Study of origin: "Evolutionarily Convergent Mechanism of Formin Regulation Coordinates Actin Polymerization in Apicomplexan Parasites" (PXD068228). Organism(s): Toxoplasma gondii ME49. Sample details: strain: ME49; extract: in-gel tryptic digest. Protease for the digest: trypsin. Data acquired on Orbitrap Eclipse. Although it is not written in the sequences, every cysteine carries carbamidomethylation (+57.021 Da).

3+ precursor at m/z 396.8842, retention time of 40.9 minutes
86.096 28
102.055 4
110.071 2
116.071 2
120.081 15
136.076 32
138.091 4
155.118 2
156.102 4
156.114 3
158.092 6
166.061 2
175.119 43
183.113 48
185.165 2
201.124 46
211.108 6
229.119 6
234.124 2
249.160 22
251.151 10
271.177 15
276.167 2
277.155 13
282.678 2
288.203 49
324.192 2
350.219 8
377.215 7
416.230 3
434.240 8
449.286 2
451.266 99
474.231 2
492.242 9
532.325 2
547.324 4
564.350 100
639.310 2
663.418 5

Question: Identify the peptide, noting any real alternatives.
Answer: LHVVTFDTTR, probability 99%

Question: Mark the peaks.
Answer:
| m/z | ion |
|---|---|
| 175.119 | y1 |
| 276.167 | y2 |
| 377.215 | y3 |
| 492.242 | y4 |
| 639.310 | y5 |
| 251.151 | b2 |
| 350.219 | b3 |
| 449.286 | b4 |
| 158.092 | y1-NH3 |
| 474.231 | y4-H2O |
| 532.325 | b5-H2O |
| 86.096 | immonium L/I |
| 110.071 | immonium H |
| 120.081 | immonium F |

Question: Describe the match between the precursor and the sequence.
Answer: Compared with the calculated m/z (396.8839), the error amounts to +0.8 ppm.

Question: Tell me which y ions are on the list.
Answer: y1, y2, y3, y4 and y5.

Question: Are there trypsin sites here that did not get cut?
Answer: Missed sites: 0.